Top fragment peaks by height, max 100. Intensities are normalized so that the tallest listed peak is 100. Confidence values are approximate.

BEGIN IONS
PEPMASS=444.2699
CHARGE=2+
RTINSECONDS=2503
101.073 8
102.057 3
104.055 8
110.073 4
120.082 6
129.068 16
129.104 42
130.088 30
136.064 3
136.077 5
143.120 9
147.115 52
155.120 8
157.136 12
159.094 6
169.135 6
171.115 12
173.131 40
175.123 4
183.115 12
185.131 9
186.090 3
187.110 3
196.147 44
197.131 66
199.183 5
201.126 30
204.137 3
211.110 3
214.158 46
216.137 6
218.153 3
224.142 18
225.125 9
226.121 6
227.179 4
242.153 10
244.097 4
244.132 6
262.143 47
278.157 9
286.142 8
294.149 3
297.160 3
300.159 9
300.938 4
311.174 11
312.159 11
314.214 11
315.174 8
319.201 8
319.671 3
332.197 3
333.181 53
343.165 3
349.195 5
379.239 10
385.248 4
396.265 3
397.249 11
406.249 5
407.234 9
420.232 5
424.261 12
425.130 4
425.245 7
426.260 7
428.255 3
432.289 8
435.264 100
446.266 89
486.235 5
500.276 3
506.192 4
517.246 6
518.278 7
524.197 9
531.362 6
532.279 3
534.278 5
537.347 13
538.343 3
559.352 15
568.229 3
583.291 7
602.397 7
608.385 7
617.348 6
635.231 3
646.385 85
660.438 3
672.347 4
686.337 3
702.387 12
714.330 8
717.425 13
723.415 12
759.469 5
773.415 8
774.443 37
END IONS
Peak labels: 147.115 y1 +K | 218.153 y2 +A | 319.201 y3 +T | 432.289 y4 +L | 531.362 y5 +V | 602.397 y6 +A | 717.425 y7 +D | 774.443 y8 +G | 171.115 b2 +LG | 286.142 b3 +D | 129.104 y1-H2O | 130.088 y1-NH3 | 201.126 y2-NH3 | 723.415 b8-H2O | 143.120 a2 | 435.264 p-H2O++ | 244.097 internal GDA | 343.165 internal GDAV | 385.248 internal AVLT
Interpretation: LGDAVLTAK - high, 99%
Chemical formula: C39H70N10O13
Precursor error: +14.5 ppm
Cleavages seen: 8 of 8
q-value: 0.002
Neutral mass: 886.525 Da

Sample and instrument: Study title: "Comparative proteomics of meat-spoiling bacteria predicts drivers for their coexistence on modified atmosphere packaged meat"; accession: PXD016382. Experimental condition: material: bacterial cells; medium: meat simulation medium; time: exponential growth phase. Proteolysis: trypsin. The instrument was Q Exactive HF-X, and the fragmentation method was HCD.